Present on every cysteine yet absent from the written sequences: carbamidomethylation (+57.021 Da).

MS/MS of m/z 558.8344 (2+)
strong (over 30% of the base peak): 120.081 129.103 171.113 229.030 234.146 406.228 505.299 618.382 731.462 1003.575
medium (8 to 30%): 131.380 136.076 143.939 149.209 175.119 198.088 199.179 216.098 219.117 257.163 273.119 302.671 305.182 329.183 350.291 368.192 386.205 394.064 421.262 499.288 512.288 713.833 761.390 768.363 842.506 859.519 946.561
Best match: LGSQLIVTASK (very high, 99%)
PTMs: none | Theoretical neutral mass: 1115.6550 Da | Mass error: -0.7 ppm | Explained intensity: 72% | Backbone bonds with an ion: 9 of 10 | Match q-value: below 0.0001 | Precursor neutral mass: 1115.654 Da | Residues the ladder does not order: S10-K11
Explained peaks: {"618.382": "y6", "731.462": "y7", "505.299": "y5", "1003.575": "y10", "406.228": "y4", "171.113": "b2", "234.146": "y2", "129.103": "y1-H2O", "859.519": "y8", "216.098": "int SQ", "946.561": "y9", "386.205": "b4", "499.288": "b5", "421.262": "y8-H2O^2", "842.506": "y8-NH3", "368.192": "b4-H2O", "198.088": "int SQ-H2O", "329.183": "int SQL", "273.119": "int GSQ", "305.182": "y3"}

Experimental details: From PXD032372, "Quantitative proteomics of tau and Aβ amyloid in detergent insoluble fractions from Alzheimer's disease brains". Sample from Homo sapiens. Recorded for this sample: material: frontal cortex; clinical group: Alzheimer's disease. For digestion, trypsin was used. Setup: Orbitrap Eclipse, HCD.